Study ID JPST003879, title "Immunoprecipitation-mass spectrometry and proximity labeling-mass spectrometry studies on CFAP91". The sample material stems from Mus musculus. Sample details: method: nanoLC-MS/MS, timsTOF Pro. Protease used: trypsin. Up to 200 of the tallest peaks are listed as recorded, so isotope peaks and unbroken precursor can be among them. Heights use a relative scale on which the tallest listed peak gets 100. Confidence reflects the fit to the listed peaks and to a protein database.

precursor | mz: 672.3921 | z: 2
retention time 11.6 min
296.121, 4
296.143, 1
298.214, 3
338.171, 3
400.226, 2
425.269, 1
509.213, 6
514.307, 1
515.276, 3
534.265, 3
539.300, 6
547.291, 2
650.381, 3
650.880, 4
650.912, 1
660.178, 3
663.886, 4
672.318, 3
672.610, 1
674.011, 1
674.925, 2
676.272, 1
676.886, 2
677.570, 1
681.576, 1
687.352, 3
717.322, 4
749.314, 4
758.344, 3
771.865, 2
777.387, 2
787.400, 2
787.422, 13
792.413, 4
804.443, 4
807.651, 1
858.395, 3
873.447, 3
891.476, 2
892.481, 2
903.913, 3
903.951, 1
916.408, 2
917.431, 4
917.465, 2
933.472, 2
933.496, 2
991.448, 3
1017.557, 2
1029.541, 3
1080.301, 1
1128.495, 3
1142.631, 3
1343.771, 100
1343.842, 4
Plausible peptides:
  ALLLETFRPQR: 90%
Chemical formula: C61H102N18O16
Precursor mass error: -1.8 ppm
Backbone bonds with an ion: 4 of 10
From protein: Tudor domain-containing protein 6 (Tdrd6, P61407)
Neutral mass: 1342.770 Da
Identified fragments: 400.23 y3, 804.44 y6, 933.50 y7, 298.21 b3, 539.30 y4-NH3, 787.42 y6-NH3, 1029.54 y8-NH3, 515.28 y8-NH3^2, 1142.63 y9-NH3, 663.89 p-NH3^2, 1343.77 p